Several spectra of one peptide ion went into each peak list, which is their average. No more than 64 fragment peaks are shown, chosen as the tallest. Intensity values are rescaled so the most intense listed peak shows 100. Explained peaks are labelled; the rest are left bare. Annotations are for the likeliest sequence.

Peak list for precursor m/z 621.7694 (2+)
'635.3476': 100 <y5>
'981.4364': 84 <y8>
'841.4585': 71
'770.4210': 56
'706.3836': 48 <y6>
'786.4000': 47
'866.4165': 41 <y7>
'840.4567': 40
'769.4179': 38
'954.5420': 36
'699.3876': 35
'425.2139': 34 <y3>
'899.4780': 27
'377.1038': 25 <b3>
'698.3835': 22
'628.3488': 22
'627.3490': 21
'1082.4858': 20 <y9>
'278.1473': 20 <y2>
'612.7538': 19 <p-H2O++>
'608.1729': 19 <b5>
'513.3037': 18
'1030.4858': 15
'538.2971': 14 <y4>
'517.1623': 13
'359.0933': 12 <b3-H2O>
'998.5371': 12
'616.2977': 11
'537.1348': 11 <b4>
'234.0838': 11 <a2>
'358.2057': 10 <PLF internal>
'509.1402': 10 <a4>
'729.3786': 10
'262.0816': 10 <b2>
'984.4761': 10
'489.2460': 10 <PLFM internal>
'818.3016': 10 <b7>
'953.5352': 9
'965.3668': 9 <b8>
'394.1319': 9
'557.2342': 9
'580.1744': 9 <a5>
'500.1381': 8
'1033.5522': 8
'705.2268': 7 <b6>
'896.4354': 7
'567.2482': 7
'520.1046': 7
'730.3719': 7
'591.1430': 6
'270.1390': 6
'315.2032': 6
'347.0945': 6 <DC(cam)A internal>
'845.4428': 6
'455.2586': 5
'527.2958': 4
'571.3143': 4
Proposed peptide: C(cam)TDC(cam)APLFMK
ID confidence: 99%
Could also be: none close
Modified residues: carbamidomethylation on C1 and carbamidomethylation on C4
Elemental formula: C52H83N13O16S3
Calculated mass: 1241.5243 Da
Bonds covered: 8 of 9
Protein match: Probable bifunctional methylthioribulose-1-phosphate dehydratase/enolase-phosphatase E1 (B4G0F3)
Organism: Zea mays
Residues the ladder does not order: M9-K10

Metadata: The sample is from Zea mays. The fragments were produced by CID.